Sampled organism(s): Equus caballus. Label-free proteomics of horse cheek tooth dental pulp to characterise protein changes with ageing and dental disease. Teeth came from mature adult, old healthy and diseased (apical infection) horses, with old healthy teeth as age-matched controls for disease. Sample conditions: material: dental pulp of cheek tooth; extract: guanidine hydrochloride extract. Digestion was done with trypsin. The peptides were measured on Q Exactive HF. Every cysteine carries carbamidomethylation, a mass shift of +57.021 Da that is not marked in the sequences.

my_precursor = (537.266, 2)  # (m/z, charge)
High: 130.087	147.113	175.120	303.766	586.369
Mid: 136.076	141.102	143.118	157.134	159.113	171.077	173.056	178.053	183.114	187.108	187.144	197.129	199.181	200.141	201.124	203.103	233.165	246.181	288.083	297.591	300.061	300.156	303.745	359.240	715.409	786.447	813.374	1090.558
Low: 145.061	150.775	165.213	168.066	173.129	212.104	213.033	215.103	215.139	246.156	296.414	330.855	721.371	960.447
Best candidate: DGDAENLLAR, 0.99
Chemical formula: C43H72N14O18
Theoretical neutral mass: 1072.5149 Da
Explained intensity: 28%
Bond coverage: 7 of 9
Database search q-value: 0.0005
Protein's organism: Equus caballus
Observed mass: 1072.517 Da
Residues whose order the peaks leave open: D1-G2, N6-L7
Assignments: 145.061: a(2), 173.056: b(2), 175.120: y(1), 246.156: y(2), 288.083: b(3), 359.240: y(3), 586.369: y(5), 715.409: y(6), 786.447: y(7)